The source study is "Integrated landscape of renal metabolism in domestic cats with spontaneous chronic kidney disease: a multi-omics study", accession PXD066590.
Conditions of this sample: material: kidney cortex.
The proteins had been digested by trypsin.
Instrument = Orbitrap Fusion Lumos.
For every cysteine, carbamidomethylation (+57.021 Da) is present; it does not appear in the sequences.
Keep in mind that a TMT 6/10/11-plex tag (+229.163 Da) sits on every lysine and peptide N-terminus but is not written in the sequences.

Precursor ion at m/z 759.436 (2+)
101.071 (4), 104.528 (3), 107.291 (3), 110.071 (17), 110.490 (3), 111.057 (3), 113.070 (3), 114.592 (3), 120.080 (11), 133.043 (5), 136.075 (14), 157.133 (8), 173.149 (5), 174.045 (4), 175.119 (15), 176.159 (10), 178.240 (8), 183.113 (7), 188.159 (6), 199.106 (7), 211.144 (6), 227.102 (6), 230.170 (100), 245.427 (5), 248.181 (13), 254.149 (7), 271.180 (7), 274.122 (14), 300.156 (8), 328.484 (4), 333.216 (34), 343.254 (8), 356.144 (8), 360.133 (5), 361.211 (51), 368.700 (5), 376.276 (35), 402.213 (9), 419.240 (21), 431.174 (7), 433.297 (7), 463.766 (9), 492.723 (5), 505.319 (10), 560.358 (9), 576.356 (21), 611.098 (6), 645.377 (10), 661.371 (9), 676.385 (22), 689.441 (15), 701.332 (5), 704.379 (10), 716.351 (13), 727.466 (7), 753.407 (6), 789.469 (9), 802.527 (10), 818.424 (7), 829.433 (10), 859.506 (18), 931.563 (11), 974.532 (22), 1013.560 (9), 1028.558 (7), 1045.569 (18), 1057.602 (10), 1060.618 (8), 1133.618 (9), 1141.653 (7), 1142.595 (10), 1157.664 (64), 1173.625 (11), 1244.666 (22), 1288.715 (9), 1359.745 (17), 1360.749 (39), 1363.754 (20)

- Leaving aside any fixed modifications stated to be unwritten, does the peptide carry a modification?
  No modification to report.

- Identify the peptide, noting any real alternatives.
  MPEEILAEK
Confidence: almost certain

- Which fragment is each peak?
  376.276 y1
505.319 y2
576.356 y3
689.441 y4
802.527 y5
931.563 y6
1060.618 y7
1157.664 y8
361.211 b1
716.351 b4
829.433 b5
1013.560 b7
1142.595 b8
333.216 a1
356.144 int. PEE
230.170 tag ion

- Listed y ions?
  y1, y2, y3, y4, y5, y6, y7 and y8.

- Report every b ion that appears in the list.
  b1, b4, b5, b7 and b8.